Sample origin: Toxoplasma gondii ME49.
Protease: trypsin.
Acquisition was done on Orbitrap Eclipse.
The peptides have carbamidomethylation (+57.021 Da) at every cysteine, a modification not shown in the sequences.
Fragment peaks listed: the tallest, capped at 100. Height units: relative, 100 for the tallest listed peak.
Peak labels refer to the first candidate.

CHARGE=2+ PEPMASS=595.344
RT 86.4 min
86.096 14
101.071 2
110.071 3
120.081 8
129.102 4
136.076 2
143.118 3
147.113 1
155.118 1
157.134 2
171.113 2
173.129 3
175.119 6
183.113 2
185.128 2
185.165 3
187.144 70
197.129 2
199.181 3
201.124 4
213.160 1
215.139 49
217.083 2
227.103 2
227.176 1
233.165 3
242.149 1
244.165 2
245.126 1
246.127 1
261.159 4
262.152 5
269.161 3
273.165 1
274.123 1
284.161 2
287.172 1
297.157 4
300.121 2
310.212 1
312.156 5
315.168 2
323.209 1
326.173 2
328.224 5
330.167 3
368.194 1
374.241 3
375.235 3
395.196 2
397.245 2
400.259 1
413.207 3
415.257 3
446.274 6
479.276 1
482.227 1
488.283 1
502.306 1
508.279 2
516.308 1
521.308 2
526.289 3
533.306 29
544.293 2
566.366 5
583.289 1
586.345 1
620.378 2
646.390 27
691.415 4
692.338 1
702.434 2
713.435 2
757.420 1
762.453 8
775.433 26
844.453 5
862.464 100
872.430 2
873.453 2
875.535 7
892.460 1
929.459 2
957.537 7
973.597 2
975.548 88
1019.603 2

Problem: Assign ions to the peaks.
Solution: 86.096 = L/I immonium, 157.134 = AL-CO internal, 173.129 = LS-CO internal, 175.119 = y1, 183.113 = LS-H2O internal, 185.128 = AL internal, 187.144 = a2, 197.129 = b2-H2O, 199.181 = LL-CO internal, 201.124 = LS internal, 215.139 = b2, 217.083 = SE internal, 227.176 = LL internal, 245.126 = y2-NH3, 262.152 = y2, 310.212 = b3-H2O, 312.156 = LSE-H2O internal, 328.224 = b3, 330.167 = LSE internal, 375.235 = y3, 397.245 = b4-H2O, 415.257 = b4, 446.274 = y4, 479.276 = y9-H2O++, 488.283 = y9++, 526.289 = b5-H2O, 533.306 = y5, 586.345 = p-H2O++, 646.390 = y6, 757.420 = y7-H2O, 775.433 = y7, 844.453 = y8-H2O, 862.464 = y8, 957.537 = y9-H2O, 975.548 = y9

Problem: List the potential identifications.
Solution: TLLSEISALSR
Estimated probability: 99%

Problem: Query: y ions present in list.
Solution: y1, y2, y3, y4, y5, y6, y7, y8 and y9.

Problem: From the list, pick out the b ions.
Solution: b2, b3 and b4.